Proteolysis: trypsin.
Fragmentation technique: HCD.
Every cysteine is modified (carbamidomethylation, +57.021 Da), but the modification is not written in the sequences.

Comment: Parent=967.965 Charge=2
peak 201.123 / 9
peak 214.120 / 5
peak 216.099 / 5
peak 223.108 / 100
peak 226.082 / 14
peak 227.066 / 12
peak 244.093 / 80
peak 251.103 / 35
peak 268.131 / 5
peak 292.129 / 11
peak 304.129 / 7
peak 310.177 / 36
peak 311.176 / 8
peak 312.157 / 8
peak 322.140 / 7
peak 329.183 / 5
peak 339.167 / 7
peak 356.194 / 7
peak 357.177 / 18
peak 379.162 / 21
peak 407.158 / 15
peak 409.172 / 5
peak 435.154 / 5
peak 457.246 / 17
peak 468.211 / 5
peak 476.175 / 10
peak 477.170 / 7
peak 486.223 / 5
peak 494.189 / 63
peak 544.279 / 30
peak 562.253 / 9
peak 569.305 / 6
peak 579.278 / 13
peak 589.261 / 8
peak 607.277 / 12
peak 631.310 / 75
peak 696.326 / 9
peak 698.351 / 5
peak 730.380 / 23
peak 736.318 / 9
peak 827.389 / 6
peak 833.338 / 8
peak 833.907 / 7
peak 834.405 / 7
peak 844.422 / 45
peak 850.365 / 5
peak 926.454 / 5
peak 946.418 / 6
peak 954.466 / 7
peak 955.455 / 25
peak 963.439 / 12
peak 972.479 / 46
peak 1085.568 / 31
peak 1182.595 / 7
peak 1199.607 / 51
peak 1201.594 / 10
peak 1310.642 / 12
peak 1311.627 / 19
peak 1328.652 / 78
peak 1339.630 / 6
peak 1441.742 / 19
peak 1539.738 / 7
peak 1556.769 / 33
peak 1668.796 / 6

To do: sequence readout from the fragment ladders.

Precursor neutral mass is 1933.915 Da (m/z 967.965, charge state 2+).

Reading the y ions from the C-terminus, with water plus a proton (19.018) as the start:
y2 310.177: +291.159 = possibly K + Y (order not shown)
y3 457.246: +147.069 = F
y4 544.279: +87.033 = S
y5 631.310: +87.031 = S
y6 730.380: +99.070 = V
y7 844.422: +114.042 = N
y8 972.479: +128.057 = Q
y9 1085.568: +113.089 = L/I
y10 1199.607: +114.039 = N
y11 1328.652: +129.045 = E
y12 1441.742: +113.090 = L/I
y13 1556.769: +115.027 = D
MH+ exceeds the last y ion by 378.15, corresponding to a gap (residues unknown)

Starting from a proton (1.007), the b series reads from the N-terminus:
b2 251.103: +250.096 = possibly S + Y (order not shown)
b3 379.162: +128.059 = Q
b4 494.189: +115.027 = D
b5 607.277: +113.088 = L/I
b6 736.318: +129.041 = E
b7 850.365: +114.047 = N
b8 963.439: +113.074 = L/I

From these steps alone: (250.096 Da)QDLENLQNVSSF(291.159 Da). L stands for leucine or isoleucine, which have the same mass.

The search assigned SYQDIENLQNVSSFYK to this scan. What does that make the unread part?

Gap 250.096 -> SY (250.095)
Gap 291.159 -> YK (291.158)
Total: 1933.906 Da calculated, 1933.915 Da from the precursor.

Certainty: 0.99
Explained peaks: 214.12 (internal NV) | 216.10 (internal QD-CO) | 223.11 (a2) | 244.09 (internal QD) | 251.10 (b2) | 292.13 (internal YQ) | 304.13 (internal SSF-H2O) | 310.18 (y2) | 322.14 (internal SSF) | 356.19 (internal NLQ) | 357.18 (internal QDI) | 379.16 (b3) | 407.16 (internal YQD) | 457.25 (y3) | 476.18 (b4-H2O) | 486.22 (internal QDIE) | 494.19 (b4) | 544.28 (y4) | 579.28 (a5) | 589.26 (b5-H2O) | 607.28 (b5) | 631.31 (y5) | 730.38 (y6) | 736.32 (b6) | 827.39 (y7-NH3) | 833.34 (b7-NH3) | 833.91 (y14-H2O²⁺) | 834.41 (y14-NH3²⁺) | 844.42 (y7) | 850.37 (b7) | 946.42 (b8-NH3) | 954.47 (y8-H2O) | 955.46 (y8-NH3) | 963.44 (b8) | 972.48 (y8) | 1085.57 (y9) | 1199.61 (y10) | 1310.64 (y11-H2O) | 1311.63 (y11-NH3) | 1328.65 (y11) | 1441.74 (y12) | 1539.74 (y13-NH3) | 1556.77 (y13)